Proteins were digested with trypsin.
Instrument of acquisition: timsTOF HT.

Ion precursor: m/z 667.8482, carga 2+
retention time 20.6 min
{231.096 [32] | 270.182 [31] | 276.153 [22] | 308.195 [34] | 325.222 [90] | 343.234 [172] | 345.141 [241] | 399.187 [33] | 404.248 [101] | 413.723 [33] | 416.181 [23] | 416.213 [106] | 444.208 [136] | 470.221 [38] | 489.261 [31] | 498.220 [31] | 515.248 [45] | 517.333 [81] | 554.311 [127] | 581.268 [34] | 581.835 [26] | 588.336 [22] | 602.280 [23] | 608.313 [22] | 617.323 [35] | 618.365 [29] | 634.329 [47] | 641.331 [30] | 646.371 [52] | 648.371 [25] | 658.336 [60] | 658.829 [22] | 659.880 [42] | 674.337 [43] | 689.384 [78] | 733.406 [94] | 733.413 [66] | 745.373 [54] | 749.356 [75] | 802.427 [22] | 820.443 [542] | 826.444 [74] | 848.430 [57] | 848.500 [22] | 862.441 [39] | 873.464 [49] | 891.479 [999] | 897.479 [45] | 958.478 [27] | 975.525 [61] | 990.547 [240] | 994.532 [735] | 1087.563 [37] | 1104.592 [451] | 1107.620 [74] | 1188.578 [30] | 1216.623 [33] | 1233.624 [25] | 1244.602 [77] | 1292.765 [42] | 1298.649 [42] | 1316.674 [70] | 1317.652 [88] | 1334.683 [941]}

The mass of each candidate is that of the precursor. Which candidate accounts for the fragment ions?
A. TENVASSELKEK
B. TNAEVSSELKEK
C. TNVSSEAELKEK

Answer: A

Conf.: confident, 99%
Labelled peaks: {"276.15": "y2", "404.25": "y3", "517.33": "y4", "646.37": "y5", "733.41": "y6", "820.44": "y7", "891.48": "y8", "990.55": "y9", "1104.59": "y10", "1233.62": "y11", "617.32": "y11++", "231.10": "b2", "345.14": "b3", "444.21": "b4", "515.25": "b5", "602.28": "b6", "1188.58": "b11", "802.43": "y7-H2O", "873.46": "y8-H2O", "1087.56": "y10-NH3", "1216.62": "y11-NH3", "608.31": "y11-H2O++", "498.22": "b5-NH3", "416.21": "a4", "658.83": "precursor-H2O++", "1334.68": "precursor"}